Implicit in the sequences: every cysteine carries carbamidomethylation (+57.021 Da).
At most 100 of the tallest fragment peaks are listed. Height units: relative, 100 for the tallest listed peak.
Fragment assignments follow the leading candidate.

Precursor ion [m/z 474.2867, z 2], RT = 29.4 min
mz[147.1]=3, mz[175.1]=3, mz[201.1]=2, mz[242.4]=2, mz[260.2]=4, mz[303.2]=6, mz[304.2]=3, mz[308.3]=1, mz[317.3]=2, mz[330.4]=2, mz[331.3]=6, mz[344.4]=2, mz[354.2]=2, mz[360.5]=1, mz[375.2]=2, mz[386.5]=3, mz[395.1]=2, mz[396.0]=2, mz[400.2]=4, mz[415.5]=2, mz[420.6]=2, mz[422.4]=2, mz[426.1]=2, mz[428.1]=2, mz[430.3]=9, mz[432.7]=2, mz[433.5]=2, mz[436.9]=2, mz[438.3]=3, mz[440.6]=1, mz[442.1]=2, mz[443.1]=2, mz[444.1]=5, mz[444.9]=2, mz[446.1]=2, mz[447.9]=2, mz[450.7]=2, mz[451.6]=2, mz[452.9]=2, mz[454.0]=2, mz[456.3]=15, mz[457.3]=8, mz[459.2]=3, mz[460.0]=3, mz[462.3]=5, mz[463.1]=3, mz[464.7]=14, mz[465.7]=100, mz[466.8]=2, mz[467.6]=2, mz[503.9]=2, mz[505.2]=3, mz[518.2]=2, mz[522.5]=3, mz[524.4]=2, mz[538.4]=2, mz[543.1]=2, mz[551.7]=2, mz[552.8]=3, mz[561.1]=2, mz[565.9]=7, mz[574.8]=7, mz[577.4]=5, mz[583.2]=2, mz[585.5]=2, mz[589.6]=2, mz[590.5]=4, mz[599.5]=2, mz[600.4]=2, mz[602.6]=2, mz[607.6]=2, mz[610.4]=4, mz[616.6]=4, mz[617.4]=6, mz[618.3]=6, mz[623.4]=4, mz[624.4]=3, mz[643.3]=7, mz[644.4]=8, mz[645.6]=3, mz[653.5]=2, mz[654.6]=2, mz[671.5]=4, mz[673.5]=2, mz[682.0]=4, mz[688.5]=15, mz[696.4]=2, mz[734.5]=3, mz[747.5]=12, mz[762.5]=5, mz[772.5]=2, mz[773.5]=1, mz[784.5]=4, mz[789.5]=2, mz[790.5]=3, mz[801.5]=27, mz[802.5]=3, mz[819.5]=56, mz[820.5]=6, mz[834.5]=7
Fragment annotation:
147.1: y1 +K
260.2: y2 +L
331.3: y3 +A
430.3: y4 +V
577.4: y5 +F
762.5: y7 +GQ
819.5: y8 +G
617.4: b6
801.5: b8 +AL
354.2: b4-17
600.4: b6-17
671.5: b7-17
784.5: b8-17
688.5: b7 or y6-17
465.7: prec-18(2+)
820.5: y8 13C
Best hit: KGGQFVALK
Confidence in the match: confident
Modified residues: none; Chemical formula: C44H74N12O11; Share of listed intensity explained: 49%; Taxon: Staphylococcus aureus; Order taken from the database: G3-Q4

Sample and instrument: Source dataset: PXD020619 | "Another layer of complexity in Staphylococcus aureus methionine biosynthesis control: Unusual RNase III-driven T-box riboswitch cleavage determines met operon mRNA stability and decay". The sample derives from Staphylococcus aureus subsp. aureus str. Newman. The enzyme used for digestion was trypsin. Acquired with CID fragmentation. Fragments were measured at unit resolution, so match them within 0.5 m/z.